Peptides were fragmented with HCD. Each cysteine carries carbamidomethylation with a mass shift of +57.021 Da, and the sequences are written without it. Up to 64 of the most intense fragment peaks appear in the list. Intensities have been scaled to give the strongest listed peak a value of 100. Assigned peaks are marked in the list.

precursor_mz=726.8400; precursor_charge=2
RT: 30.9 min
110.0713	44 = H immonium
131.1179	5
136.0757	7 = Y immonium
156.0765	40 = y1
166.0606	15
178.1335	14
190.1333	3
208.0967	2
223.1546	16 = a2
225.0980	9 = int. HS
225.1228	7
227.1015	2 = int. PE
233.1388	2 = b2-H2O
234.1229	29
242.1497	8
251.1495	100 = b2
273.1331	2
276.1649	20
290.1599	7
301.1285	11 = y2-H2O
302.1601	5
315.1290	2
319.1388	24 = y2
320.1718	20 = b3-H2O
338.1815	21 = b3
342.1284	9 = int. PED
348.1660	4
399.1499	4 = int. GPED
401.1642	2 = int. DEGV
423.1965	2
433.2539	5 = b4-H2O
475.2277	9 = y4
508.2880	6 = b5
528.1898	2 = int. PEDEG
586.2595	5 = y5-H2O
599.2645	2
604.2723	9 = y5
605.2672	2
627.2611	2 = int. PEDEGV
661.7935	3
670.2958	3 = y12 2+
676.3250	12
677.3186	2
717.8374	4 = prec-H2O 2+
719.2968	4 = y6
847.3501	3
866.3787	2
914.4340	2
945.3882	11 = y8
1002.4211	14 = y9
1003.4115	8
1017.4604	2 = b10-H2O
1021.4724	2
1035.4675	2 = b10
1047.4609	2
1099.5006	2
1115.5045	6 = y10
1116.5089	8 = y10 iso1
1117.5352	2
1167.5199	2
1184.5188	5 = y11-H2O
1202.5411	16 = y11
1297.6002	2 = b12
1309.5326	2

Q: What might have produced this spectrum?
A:
- LHSLGPEDEGVYH - 99%

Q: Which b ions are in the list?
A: b2, b3, b5, b10 and b12.

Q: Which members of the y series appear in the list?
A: y1, y2, y4, y5, y6, y8, y9, y10, y11 and y12.